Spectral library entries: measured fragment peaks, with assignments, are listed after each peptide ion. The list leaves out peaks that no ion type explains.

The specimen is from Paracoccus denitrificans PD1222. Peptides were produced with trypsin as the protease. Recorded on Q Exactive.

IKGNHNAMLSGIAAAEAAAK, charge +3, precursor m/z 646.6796
141.102	12	b(3)-H2O++
143.082	17	internal AA
143.118	18	internal GI-CO
147.113	16	y(1)+
171.113	10	internal GI
185.129	10	internal IA
201.124	10	y(2)-NH3+
218.150	17	y(2)+
240.134	15	internal LSG-H2O
242.150	5	internal GIA
258.145	11	internal LSG
272.124	12	internal AAE
289.187	13	y(3)+
343.162	9	internal AAAE
360.225	24	y(4)+
368.200	23	b(7)++
433.721	19	b(8)++
489.268	15	y(5)+
490.262	13	b(9)++
553.286	12	b(11)-H2O++
560.308	31	y(6)+
562.285	22	b(11)++
631.341	62	y(7)+
702.378	100	y(8)+
815.467	8	y(9)+
866.435	26	b(8)+
872.482	25	y(10)+
959.519	36	y(11)+
979.514	10	b(9)+
1072.594	11	y(12)+
1123.568	24	b(11)+
Assignment confidence: 0.98

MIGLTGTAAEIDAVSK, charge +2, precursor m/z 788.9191
129.102	17	y(1)-H2O+
143.118	13	internal IG-CO
147.113	8	y(1)+
171.113	13	internal IG
187.144	3	internal LT-CO
201.087	3	internal AE
215.139	7	internal LT
217.137	100	a(2)+
226.118	3	internal TAA-H2O
229.119	3	internal ID
230.114	14	internal GTA
234.145	18	y(2)+
244.130	3	internal TAA
245.132	28	b(2)+
254.151	6	internal GLT-H2O
272.160	10	internal GLT
284.196	3	internal IGL
302.154	64	b(3)+
333.214	4	y(3)+
387.243	22	a(4)+
404.250	11	y(4)+
415.237	4	b(4)+
516.285	4	b(5)+
519.277	12	y(5)+
632.364	8	y(6)+
657.854	3	y(14)-H2O++
761.408	10	y(7)+
832.441	20	y(8)+
903.482	17	y(9)+
1004.520	8	y(10)+
1043.542	4	y(11)-H2O+
1061.547	36	y(11)+
1162.594	41	y(12)+
1332.708	24	y(14)+
Assignment confidence: 0.99